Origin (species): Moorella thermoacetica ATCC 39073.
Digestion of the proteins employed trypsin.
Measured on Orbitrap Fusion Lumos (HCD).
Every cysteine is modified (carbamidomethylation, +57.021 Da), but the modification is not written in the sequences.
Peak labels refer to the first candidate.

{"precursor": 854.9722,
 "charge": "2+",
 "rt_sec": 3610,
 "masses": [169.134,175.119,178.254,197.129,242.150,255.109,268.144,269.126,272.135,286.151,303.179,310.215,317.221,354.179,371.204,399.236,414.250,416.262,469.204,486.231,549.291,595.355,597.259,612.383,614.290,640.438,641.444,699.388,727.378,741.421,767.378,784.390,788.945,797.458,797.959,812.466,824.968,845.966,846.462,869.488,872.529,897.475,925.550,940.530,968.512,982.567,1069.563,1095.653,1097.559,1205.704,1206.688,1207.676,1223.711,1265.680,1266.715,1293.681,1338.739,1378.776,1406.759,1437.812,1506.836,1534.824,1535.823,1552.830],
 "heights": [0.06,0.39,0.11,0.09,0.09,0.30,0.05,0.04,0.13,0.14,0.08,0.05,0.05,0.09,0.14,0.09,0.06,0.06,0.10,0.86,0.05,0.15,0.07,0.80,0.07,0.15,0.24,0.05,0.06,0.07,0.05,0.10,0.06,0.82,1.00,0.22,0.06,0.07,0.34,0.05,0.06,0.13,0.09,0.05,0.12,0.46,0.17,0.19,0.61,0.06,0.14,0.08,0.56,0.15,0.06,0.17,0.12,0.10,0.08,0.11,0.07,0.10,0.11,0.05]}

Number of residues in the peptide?
A total of 15 residues.

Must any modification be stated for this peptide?
No, none to report.

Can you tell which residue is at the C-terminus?
Residue: arginine (R).

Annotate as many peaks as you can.
PV-CO internal: 169.13
y1: 175.12
PV internal: 197.13
QL internal: 242.15
b2-NH3: 255.11
b2: 272.14
y2-NH3: 286.15
y2: 303.18
PVI internal: 310.22
b3-NH3: 354.18
b3: 371.20
y3-NH3: 399.24
y3: 416.26
b4-NH3: 469.20
b4: 486.23
y5-NH3: 595.36
b5-NH3: 597.26
y5: 612.38
b5: 614.29
b6: 727.38
y6: 741.42
b7: 784.39
y14-NH3²⁺: 788.95
y14²⁺: 797.46
y14²⁺ M+1: 797.96
y7: 812.47
parent-H2O²⁺: 845.97
parent-NH3²⁺: 846.46
a8: 869.49
b8: 897.48
y8: 925.55
b9: 968.51
y9: 982.57
a10: 1069.56
y10: 1095.65
b10: 1097.56
y11-H2O: 1205.70
y11-NH3: 1206.69
y11: 1223.71
a12: 1265.68
b12: 1293.68
y12: 1338.74
a13: 1378.78
b13: 1406.76
y13: 1437.81
a14: 1506.84
b14: 1534.82
b14 M+1: 1535.82

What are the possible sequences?
DRVDQLGIAEPVIQR
Match confidence: 0.99
Close rivals: none

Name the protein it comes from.
Protein translocase subunit SecD (secD, Q2RHU6), residues 106 to 120 (other genes whose proteins hold it: 1).

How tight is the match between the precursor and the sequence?
The mass error is +1.8 ppm, as the calculated m/z is 854.9707.

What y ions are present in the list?
y1, y2, y3, y5, y6, y7, y8, y9, y10, y11, y12, y13 and y14.

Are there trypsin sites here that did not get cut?
1, namely after R2.